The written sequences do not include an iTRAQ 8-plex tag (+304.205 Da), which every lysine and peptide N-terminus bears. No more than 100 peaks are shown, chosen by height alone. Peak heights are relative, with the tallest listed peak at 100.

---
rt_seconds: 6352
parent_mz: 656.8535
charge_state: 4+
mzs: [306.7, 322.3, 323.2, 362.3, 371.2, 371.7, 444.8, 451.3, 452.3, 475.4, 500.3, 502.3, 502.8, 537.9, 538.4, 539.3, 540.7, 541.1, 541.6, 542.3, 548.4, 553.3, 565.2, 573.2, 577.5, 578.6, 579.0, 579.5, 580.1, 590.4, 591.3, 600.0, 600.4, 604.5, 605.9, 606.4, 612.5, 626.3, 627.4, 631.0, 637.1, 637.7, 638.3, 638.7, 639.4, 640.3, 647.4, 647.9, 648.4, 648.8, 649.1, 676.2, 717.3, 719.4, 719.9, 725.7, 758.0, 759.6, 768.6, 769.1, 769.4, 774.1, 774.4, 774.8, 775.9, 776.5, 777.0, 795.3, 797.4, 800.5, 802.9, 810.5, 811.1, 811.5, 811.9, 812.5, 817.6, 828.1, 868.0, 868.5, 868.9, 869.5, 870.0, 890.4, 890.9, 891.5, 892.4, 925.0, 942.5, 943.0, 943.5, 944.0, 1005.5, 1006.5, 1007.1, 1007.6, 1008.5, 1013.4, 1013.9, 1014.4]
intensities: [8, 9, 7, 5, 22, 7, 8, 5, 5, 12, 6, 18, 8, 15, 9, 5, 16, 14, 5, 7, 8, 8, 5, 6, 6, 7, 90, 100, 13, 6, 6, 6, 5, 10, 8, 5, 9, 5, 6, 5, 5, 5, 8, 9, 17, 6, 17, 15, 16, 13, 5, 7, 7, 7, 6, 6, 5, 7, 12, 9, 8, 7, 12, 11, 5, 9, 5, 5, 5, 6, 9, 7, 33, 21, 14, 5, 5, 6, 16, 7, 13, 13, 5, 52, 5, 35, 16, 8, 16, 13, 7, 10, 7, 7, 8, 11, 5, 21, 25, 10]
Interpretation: GLHEFDALKDPEVNEFR (confidence 0.99)
Mods: only the fixed ones
Precursor error: -0.3 ppm
Bond coverage: 11 of 16
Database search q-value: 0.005
Protein: Phosphatidylinositol 4,5-bisphosphate 3-kinase catalytic subunit beta isoform (Pik3cb, Q8BTI9)
Protein positions: 127-143
Organism: Mus musculus
Order taken from the database: F5-D6, L8-K9, P11-V13, F16-R17
What each peak is: y2 at 322.3, b1 at 362.3, b4 2+ at 371.2, y3 at 451.3, b2 at 475.4, b6 2+ at 502.3, b7 2+ at 537.9, y4 at 565.2, b10 3+ at 579.0, b3 at 612.5, y5-NH3 at 647.4, y11 2+ at 811.5, b10 2+ at 868.0, y7 at 890.4, y13 2+ at 942.5, y8 at 1005.5

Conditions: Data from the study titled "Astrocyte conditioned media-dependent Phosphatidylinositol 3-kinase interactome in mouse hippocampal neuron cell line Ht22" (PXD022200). Organism of origin: Mus musculus. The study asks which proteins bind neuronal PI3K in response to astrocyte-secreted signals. Sample details: strain: Ht22; material: cells; extract: PI3K p85 immunoprecipitate; mixed channels: astrocyte conditioned media x3, cell-free media x3, blocking-peptide negative control. The digest was prepared with trypsin. Instrument: Orbitrap Fusion, CID. Fragment m/z values are accurate only to about 0.5.